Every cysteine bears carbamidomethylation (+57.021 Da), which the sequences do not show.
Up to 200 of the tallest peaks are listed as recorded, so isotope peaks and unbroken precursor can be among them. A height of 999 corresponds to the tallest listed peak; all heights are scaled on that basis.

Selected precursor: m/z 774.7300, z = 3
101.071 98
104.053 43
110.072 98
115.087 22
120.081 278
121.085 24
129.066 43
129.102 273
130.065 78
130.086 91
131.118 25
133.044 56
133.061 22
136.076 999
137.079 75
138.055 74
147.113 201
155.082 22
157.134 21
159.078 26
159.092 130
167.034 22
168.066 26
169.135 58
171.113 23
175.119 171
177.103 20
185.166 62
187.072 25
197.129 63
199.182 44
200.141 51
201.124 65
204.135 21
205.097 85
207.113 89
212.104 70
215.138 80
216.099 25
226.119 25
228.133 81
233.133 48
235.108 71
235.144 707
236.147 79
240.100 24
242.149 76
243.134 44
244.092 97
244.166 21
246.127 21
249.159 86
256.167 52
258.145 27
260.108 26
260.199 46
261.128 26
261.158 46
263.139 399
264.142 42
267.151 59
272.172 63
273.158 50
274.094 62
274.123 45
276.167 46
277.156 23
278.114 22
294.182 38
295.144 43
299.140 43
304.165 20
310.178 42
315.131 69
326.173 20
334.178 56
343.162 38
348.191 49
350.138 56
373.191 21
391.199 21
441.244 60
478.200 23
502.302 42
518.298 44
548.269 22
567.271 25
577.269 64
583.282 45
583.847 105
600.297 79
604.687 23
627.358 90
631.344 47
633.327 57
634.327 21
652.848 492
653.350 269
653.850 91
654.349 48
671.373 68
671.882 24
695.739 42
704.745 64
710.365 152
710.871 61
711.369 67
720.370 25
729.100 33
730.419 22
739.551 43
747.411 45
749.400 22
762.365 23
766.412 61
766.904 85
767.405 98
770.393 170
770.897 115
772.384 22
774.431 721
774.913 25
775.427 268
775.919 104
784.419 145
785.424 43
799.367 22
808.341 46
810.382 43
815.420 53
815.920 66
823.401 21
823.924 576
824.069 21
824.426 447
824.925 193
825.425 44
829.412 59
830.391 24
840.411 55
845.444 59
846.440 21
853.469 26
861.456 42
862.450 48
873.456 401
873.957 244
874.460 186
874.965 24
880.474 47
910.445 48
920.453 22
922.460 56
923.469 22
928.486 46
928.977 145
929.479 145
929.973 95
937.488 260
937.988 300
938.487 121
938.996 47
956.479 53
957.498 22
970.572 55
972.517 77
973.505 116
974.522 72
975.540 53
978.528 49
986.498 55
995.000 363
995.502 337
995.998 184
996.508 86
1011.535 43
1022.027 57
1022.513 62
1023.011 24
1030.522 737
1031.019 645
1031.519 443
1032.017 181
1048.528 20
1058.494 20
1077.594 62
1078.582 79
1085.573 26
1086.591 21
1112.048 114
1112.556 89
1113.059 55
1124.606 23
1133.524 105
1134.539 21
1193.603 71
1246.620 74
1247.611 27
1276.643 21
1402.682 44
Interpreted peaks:
175.119: y1
627.358: y5
652.848: y10 2+
710.365: y11 2+
766.904: y12 2+
823.924: y13 2+
873.456: y14 2+
937.488: y15 2+
995.000: y16 2+
1030.522: y17 2+
1112.048: y18 2+
263.139: b2
334.178: b3
880.474: y7-NH3
1124.606: y9-NH3
1402.682: y11-NH3
815.420: y13-NH3 2+
928.486: y15-H2O 2+
928.977: y15-NH3 2+
986.498: y16-NH3 2+
235.144: a2
159.078: internal AD-CO
187.072: internal AD
200.141: internal QV-CO
207.113: internal YA-CO
216.099: internal DQ-CO
226.119: internal PQ
228.133: internal QV
235.108: internal YA
244.092: internal DQ
249.159: internal YL-CO
277.156: internal YL
315.131: internal ADQ
343.162: internal DQV
350.138: internal YAD
101.071: Q immonium
104.053: M immonium
136.076: Y immonium
137.079: Y immonium iso1
236.147: a2 iso1
264.142: b2 iso1
653.350: y10 2+ iso1
653.850: y10 2+ iso2
654.349: y10 2+ iso3
710.871: y11 2+ iso1
711.369: y11 2+ iso2
767.405: y12 2+ iso1
815.920: y13-NH3 2+ iso1
824.426: y13 2+ iso1
824.925: y13 2+ iso2
825.425: y13 2+ iso3
873.957: y14 2+ iso1
874.460: y14 2+ iso2
874.965: y14 2+ iso3
929.479: y15-NH3 2+ iso1
929.973: y15-NH3 2+ iso2
937.988: y15 2+ iso1
938.487: y15 2+ iso2
938.996: y15 2+ iso3
995.502: y16 2+ iso1
995.998: y16 2+ iso2
996.508: y16 2+ iso3
1031.019: y17 2+ iso1
1031.519: y17 2+ iso2
1032.017: y17 2+ iso3
1112.556: y18 2+ iso1
1113.059: y18 2+ iso2
Hits:
1. VYADQVNIDYLMNRPQNLR: 0.99
PTMs: none; Elemental formula: C101H160N30O31S; Calculated mass: 2321.1586 Da; Error: +4.1 ppm; Share of listed intensity explained: 60%; Organism: Homo sapiens; Neutral mass: 2321.168 Da

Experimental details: Origin (species): Homo sapiens. Recorded for this sample: material: ejaculated spermatozoa. The experiment used HCD for fragmentation.